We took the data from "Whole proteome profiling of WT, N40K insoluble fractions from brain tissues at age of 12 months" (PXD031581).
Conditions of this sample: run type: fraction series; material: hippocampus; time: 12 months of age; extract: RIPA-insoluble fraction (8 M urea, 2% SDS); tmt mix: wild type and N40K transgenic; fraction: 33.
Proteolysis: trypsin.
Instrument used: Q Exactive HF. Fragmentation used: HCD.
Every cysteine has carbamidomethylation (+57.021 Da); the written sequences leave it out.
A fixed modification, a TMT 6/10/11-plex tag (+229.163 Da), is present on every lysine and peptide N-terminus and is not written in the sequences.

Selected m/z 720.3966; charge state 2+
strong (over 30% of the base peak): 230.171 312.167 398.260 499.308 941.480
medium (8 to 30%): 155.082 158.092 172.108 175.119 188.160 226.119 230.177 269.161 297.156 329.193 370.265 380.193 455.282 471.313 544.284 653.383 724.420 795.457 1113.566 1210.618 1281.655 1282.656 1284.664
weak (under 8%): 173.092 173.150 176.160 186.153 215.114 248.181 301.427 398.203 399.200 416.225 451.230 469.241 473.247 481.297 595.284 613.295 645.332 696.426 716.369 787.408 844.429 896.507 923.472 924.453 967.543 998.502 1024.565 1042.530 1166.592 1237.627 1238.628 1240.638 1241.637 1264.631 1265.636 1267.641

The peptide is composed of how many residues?
It contains 14 residues.

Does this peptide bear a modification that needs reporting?
Nope.

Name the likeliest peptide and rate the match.
PATPGAATAGSPGR
Certainty: near certain
Alternatives: -

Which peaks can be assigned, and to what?
y1 (175.119), y3 (329.193), y4 (416.225), y5 (473.247), y6 (544.284), y7 (645.332), y8 (716.369), y9 (787.408), y10 (844.429), y11 (941.480), y12 (1042.530), y13 (1113.566), b2 (398.260), b3 (499.308), b5 (653.383), b6 (724.420), b7 (795.457), b8 (896.507), b9 (967.543), b10 (1024.565), y1-17 (158.092), y2-17 (215.114), y3-17 (312.167), y4-17 (399.200), y11-18 (923.472), y11-17 (924.453), b3-18 (481.297), a2 (370.265), a3 (471.313), a6 (696.426), int. PG (155.082), int. AT (173.092), int. PGA (226.119), int. PGAA (297.156), int. PGAAT (398.203), int. PGAATA (469.241), intact tag (230.171)

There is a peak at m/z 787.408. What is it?
It is y9 at m/z 787.408: the last 9 residues (AATAGSPGR), charge 1+.